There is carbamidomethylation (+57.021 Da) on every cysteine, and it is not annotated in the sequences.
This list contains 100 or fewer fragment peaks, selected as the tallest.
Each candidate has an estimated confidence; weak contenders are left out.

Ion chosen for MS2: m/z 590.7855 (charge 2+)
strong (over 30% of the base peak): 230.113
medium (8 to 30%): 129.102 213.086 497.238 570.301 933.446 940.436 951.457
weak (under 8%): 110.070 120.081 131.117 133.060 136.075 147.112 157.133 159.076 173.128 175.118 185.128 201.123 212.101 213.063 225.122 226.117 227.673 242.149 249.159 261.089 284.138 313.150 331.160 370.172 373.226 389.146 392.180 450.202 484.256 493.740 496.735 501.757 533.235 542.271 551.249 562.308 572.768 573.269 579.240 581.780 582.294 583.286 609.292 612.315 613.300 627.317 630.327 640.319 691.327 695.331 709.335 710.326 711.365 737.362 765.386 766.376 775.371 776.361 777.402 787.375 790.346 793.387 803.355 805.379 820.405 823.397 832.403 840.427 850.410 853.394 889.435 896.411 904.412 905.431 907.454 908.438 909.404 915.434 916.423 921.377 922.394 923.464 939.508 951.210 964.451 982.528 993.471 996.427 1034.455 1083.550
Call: KLMEQYGTPN
Match probability: 0.99
Mods: none; Chemical formula: C51H81N13O17S; Monoisotopic mass: 1179.5594 Da; Error: -2.5 ppm; Share of listed intensity explained: 57%; Bonds covered: 6 of 9; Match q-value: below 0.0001; Neutral mass: 1179.556 Da
Labelled peaks: 230.11 y2; 951.46 b8; 933.45 b8-H2O; 213.09 y2-NH3; 923.46 a8; 581.78 p-H2O 2+; 850.41 b7; 133.06 y1; 793.39 b6; 136.08 immonium Y; 630.33 b5; 331.16 y3; 389.15 MEQ internal; 370.17 y4-H2O; 373.23 b3; 921.38 y8-H2O; 613.30 b5-NH3; 212.10 y2-H2O; 533.24 y5-H2O; 484.26 b4-H2O; 1034.46 y9-H2O; 551.25 y5; 261.09 ME internal; 313.15 y3-H2O; 159.08 GT internal; 776.36 b6-NH3; 612.32 b5-H2O; 832.40 b7-H2O; 775.37 b6-H2O

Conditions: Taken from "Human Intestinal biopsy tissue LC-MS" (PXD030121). This one is from Homo sapiens. Conditions of this sample: material: colon biopsy tissue; clinical group: severe ulcerative colitis; treatment: none (no infliximab history). Protease: trypsin. Spectra were acquired by HCD fragmentation; the instrument was Orbitrap Exploris 480.